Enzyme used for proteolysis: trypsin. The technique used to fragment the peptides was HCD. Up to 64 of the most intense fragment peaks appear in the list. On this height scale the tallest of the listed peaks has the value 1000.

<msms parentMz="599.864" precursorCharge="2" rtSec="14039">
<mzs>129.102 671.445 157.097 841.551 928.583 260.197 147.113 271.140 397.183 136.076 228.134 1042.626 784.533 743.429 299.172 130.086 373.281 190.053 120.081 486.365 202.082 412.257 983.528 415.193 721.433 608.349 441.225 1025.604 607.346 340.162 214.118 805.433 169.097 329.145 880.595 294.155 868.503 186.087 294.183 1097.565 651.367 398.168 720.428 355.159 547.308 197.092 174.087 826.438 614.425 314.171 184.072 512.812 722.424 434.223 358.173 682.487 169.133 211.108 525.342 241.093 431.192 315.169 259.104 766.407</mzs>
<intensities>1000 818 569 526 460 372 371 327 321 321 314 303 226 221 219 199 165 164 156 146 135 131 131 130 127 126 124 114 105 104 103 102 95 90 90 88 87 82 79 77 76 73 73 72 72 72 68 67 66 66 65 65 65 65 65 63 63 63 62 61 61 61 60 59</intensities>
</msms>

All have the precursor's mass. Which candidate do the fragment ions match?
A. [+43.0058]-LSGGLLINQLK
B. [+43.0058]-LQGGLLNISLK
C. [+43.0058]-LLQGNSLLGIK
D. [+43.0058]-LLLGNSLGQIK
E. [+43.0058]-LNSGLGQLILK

Answer: E ([+43.0058]-LNSGLGQLILK). For the b and y ions, the match counts are 6 for A, 4 for B, 4 for C, 4 for D and 15 for E.

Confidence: 0.99
Annotated peaks: 129.102 a1, 671.445 y6, 157.097 b1, 841.551 y8, 928.583 y9, 260.197 y2, 147.113 y1, 271.140 b2, 397.183 b4-H2O, 228.134 internal-GLG, 1042.626 y10, 784.533 y7, 299.172 internal-LGQ, 130.086 y1-NH3, 373.281 y3, 486.365 y4, 202.082 internal-NS, 412.257 internal-LGQL, 415.193 b4, 1025.604 y10-NH3, 340.162 b3-H2O, 186.087 internal-GQ, 398.168 b4-NH3, 174.087 internal-NS-CO, 826.438 b8, 614.425 y5, 184.072 internal-NS-H2O, 512.812 y10-H2O(2+), 358.173 b3, 241.093 internal-NSG-H2O, 315.169 internal-SGLG, 259.104 internal-NSG